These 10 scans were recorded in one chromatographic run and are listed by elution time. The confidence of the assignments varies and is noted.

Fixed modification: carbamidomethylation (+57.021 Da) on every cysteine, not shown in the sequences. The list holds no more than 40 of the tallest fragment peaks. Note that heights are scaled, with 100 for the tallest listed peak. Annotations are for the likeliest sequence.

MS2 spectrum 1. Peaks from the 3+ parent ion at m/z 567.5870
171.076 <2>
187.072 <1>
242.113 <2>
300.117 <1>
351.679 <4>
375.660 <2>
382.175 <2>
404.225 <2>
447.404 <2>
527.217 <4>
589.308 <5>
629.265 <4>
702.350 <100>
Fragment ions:
- 404.23: y4
- 589.31: y6 +GQ
- 702.35: y7 +P(ox)
- 351.68: y7++
- 187.07: b2 +GE
- 300.12: b3 +P(ox)
- 171.08: int. P(ox)G
- 242.11: int. P(ox)GA
Best match: GEP(ox)GAP(ox)GENGTP(ox)GQTGAR - 35%

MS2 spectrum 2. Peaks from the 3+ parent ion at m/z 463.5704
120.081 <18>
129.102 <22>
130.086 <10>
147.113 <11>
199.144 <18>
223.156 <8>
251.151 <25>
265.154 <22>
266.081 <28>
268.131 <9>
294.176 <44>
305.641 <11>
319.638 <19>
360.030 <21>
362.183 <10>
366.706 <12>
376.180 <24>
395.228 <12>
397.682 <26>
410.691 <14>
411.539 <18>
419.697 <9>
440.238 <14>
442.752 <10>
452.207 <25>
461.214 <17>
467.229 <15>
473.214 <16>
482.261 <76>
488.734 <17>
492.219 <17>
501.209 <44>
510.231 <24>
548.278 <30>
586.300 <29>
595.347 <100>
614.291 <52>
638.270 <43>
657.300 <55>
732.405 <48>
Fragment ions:
- 147.11: y1 +K
- 395.23: y3 +TF
- 482.26: y4 +S
- 595.35: y5 +L
- 732.41: y6 +H
- 366.71: y6++
- 440.24: y7++ +F
- 548.28: y9++ +SE
- 411.54: y10+++ +H
- 510.23: b4
- 657.30: b5 +F
- 397.68: b6++ +H
- 130.09: y1-NH3
- 492.22: b4-H2O
- 488.73: b8-H2O++
- 129.10: a1
- 223.16: int. HL-CO
- 251.15: int. HL
- 501.21: int. HSEF
- 120.08: immonium F
Best match: (carb)-LHSEFHLSTFK - 90%
Calculated monoisotopic mass: 1387.6884 Da | Error: +0.7 ppm | Protein match: Collagen alpha-6(VI) chain (COL6A6, A6NMZ7) | Location: 75-85

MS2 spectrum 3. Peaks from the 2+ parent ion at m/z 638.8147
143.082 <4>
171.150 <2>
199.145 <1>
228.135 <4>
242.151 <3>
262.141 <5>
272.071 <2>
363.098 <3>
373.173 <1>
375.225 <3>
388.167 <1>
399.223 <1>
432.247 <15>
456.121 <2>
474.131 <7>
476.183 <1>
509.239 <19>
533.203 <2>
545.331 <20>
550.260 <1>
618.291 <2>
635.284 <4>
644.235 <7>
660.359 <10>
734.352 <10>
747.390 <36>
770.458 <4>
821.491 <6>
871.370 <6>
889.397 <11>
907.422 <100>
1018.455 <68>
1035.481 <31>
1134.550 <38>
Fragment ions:
- 262.14: y2 +DK
- 375.23: y3 +L
- 432.25: y4 +G
- 545.33: y5 +L
- 660.36: y6 +D
- 747.39: y7 +S
- 907.42: y8 +C
- 1035.48: y9 +Q
- 1134.55: y10 +V
- 143.08: b1 +(carb)-V
- 242.15: b2 +V
- 1018.46: y9-NH3
- 509.24: y9-H2O++
- 228.14: int. VQ
- 363.10: int. CSD
- 373.17: int. SDLG
- 388.17: int. VQC
- 399.22: int. DLGL
- 476.18: int. CSDL
Best match: (carb)-VVQCSDLGLDK - 85%
Calculated monoisotopic mass: 1275.6129 Da | Error: +1.5 ppm | Protein match: Decorin (DCN, P07585) | Location: 64-74

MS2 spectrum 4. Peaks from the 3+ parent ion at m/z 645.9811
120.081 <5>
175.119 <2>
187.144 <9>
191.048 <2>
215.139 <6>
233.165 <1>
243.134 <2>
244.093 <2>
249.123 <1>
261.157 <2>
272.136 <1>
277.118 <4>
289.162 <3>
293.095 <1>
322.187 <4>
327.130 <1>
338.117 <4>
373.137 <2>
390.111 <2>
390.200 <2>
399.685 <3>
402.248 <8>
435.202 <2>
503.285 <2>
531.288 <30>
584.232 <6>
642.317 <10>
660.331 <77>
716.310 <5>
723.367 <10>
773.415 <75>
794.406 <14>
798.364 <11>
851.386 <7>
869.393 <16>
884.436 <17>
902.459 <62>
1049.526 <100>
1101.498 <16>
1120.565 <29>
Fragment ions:
- 175.12: y1 +R
- 289.16: y2 +N
- 402.25: y3 +L
- 531.29: y4 +E
- 660.33: y5 +E
- 773.42: y6 +I
- 902.46: y7 +E
- 1049.53: y8 +F
- 1120.57: y9 +A
- 215.14: b2 +TL
- 272.14: y2-NH3
- 642.32: y5-H2O
- 798.36: b8-H2O
- 869.39: b9-H2O
- 187.14: a2
- 243.13: int. EI
- 244.09: int. N(deam)Q
- 249.12: int. FE-CO
- 277.12: int. FE
- 373.14: int. EN(deam)Q
- 390.20: int. FEI
- 120.08: immonium F
Best match: TLAGEN(deam)QTAFEIEELNR - 75%; alternatively TLAGENQ(deam)TAFEIEELNR - 15%
Protein match: Laminin subunit gamma-1 (LAMC1, P11047) | Location: 1218-1234

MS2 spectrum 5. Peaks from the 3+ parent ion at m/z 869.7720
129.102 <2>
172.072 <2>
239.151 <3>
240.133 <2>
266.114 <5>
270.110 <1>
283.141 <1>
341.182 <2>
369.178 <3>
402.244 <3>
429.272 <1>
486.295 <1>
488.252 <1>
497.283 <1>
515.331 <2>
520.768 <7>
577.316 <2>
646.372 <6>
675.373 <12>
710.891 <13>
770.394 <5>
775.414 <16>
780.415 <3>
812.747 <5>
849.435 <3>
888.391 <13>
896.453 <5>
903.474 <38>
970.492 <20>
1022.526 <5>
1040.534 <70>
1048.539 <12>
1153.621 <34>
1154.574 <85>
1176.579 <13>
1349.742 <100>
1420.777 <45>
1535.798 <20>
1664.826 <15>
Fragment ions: none
Best match: no confident match

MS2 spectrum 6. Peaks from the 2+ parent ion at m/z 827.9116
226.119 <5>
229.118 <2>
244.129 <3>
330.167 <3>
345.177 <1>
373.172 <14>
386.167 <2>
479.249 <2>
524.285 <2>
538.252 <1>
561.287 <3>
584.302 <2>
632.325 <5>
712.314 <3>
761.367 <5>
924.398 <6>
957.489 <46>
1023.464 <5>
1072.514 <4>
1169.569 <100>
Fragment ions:
- 561.29: y5
- 632.33: y6 +A
- 761.37: y7 +E
- 957.49: y9 +PV
- 479.25: y9++
- 1072.51: y10 +D
- 1169.57: y11 +P
- 244.13: b2 +(carb)-TV
- 373.17: b3 +E
- 226.12: b2-H2O
- 345.18: a3
- 229.12: int. VE
- 538.25: int. PDPVE
Best match: (carb)-TVEIPDPVEAGEEVK - 85%
Calculated monoisotopic mass: 1653.8097 Da | Error: -0.7 ppm | Protein match: Protein-glutamine gamma-glutamyltransferase 2 (TGM2, P21980) | Location: 635-649

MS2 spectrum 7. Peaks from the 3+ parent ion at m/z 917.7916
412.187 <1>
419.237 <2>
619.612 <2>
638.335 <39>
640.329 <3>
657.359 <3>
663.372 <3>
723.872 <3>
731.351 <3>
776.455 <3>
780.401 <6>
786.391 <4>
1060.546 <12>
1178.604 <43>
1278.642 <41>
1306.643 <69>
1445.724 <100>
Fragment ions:
- 419.24: y3 +PFR
- 663.37: y5 +ML
- 776.46: y6 +L
- 1178.60: y10
- 638.34: y11++ +P
- 1445.72: y13 +P(ox)G
- 780.40: b8
- 1306.64: b14
- 1278.64: a14
Best match: GP(ox)P(ox)GRP(ox)GLP(ox)GADGLP(ox)GPP(ox)GTMLMLPFR - 35%; alternatively GP(ox)P(ox)GRP(ox)GLP(ox)GADGLP(ox)GPPGTM(ox)LMLPFR - 5%

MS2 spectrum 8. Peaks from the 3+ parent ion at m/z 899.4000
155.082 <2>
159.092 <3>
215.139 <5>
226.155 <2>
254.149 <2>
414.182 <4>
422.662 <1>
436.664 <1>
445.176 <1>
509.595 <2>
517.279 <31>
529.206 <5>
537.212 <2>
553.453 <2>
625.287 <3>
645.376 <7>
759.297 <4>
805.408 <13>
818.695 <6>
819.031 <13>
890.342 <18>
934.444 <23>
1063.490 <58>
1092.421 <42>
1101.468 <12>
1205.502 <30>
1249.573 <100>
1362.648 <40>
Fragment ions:
- 517.28: y4
- 645.38: y5 +K
- 805.41: y6 +C
- 934.44: y7 +E
- 1063.49: y8 +E
- 1249.57: y9 +W
- 625.29: y9++
- 1362.65: y10 +L
- 818.70: y20+++
- 215.14: a2
- 155.08: int. PG
- 226.16: int. KP
- 254.15: int. PGV
- 414.18: int. PGVC
- 529.21: int. PGVCN(deam)
- 159.09: immonium W
- 819.03: y20+++ iso1
Best match: ELPGVCN(deam)ETMMALWEECKPCLK - 90%
Calculated monoisotopic mass: 2695.1824 Da | Error: -1.6 ppm | Protein match: Clusterin (CLU, P10909) | Location: 97-118

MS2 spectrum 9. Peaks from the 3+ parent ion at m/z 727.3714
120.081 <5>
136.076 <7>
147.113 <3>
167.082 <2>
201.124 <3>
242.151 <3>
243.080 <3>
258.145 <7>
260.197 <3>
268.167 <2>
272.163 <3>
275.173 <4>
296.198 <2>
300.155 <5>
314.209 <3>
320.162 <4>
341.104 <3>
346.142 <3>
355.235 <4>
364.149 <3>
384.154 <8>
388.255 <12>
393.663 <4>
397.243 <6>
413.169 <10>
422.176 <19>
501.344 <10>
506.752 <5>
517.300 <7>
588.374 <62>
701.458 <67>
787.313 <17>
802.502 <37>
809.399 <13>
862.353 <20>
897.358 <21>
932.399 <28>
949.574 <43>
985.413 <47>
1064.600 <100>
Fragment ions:
- 147.11: y1 +K
- 275.17: y2 +Q
- 388.26: y3 +L
- 501.34: y4 +L
- 588.37: y5 +S
- 701.46: y6 +L
- 802.50: y7 +T
- 949.57: y8 +F
- 1064.60: y9 +N(deam)
- 932.40: b10
- 258.15: y2-NH3
- 243.08: b2-NH3
- 787.31: b8-NH3
- 985.41: b11-H2O
- 201.12: int. LS
- 242.15: int. LQ
- 296.20: int. LSL-H2O
- 300.16: int. ALN(deam)
- 314.21: int. LSL
- 346.14: int. N(deam)FT-H2O
- 355.24: int. LLQ
- 364.15: int. N(deam)FT
- 120.08: immonium F
Best match: QMGGNTNTGAALN(deam)FTLSLLQK - 90%
Calculated monoisotopic mass: 2179.0943 Da | Error: -0.9 ppm | Protein match: Collagen alpha-6(VI) chain (COL6A6, A6NMZ7) | Location: 508-528

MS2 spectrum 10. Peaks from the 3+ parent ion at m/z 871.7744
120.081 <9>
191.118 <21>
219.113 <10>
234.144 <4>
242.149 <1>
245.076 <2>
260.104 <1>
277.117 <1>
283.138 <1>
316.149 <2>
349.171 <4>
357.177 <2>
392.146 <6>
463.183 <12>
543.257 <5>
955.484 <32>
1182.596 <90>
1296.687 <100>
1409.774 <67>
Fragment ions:
- 234.14: y2 +SK
- 349.17: y3 +N(deam)
- 955.48: y8
- 1296.69: y11 +ILD
- 1409.77: y12 +L
- 219.11: b2 +AF
- 543.26: b5-H2O
- 191.12: a2
- 242.15: int. LQ
- 245.08: int. EN(deam)
- 277.12: int. FE
- 316.15: int. VTD
- 357.18: int. DLQ
- 120.08: immonium F
Best match: AFENVTDLQWLILDHNLLEN(deam)SK - 85%
Calculated monoisotopic mass: 2612.3122 Da | Error: -4.2 ppm | Protein match: Lumican (LUM, P51884) | Location: 85-106

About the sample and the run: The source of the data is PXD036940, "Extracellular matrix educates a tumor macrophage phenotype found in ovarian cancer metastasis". The sample was obtained from Homo sapiens. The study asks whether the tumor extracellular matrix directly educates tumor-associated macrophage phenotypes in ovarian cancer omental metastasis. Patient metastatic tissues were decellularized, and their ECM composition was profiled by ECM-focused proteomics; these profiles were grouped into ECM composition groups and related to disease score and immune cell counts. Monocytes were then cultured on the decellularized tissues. Sample details: clinical group: ovarian cancer metastasis; extract: ECM enrichment, urea solubilization, trypsin digest. Digestion enzyme: trypsin. Measured on Q Exactive.